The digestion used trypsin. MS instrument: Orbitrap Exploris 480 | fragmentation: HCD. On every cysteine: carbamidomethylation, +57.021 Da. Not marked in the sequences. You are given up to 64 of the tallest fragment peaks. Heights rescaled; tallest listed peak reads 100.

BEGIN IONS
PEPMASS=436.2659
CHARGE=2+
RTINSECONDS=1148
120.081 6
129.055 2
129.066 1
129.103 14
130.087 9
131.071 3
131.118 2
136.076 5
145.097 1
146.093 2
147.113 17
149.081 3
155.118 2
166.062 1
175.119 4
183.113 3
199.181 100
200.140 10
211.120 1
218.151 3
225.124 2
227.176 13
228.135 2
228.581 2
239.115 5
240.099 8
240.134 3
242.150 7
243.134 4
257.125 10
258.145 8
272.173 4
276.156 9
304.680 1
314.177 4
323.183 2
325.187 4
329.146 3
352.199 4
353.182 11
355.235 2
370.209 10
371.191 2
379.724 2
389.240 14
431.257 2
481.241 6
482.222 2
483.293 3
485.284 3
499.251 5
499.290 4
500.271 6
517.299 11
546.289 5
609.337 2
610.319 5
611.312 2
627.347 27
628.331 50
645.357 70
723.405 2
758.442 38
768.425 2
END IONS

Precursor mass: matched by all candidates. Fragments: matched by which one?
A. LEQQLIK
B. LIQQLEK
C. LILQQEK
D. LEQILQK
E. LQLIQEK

Selected: B, LIQQLEK. Tally of matched b and y ions: 6 for A, 11 for B, 7 for C, 5 for D and 7 for E.

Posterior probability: 0.99
Fragment assignments: 147.113 (y1), 276.156 (y2), 389.240 (y3), 517.299 (y4), 645.357 (y5), 323.183 (y5(2+)), 758.442 (y6), 379.724 (y6(2+)), 227.176 (b2), 355.235 (b3), 483.293 (b4), 129.103 (y1-18), 130.087 (y1-17), 258.145 (y2-18), 499.290 (y4-18), 500.271 (y4-17), 627.347 (y5-18), 628.331 (y5-17), 314.177 (y5-18(2+)), 199.181 (a2), 225.124 (int. LE-18), 242.150 (int. IQ), 243.134 (int. LE), 257.125 (int. QQ), 353.182 (int. QLE-18), 370.209 (int. IQQ), 371.191 (int. QLE), 499.251 (int. QQLE)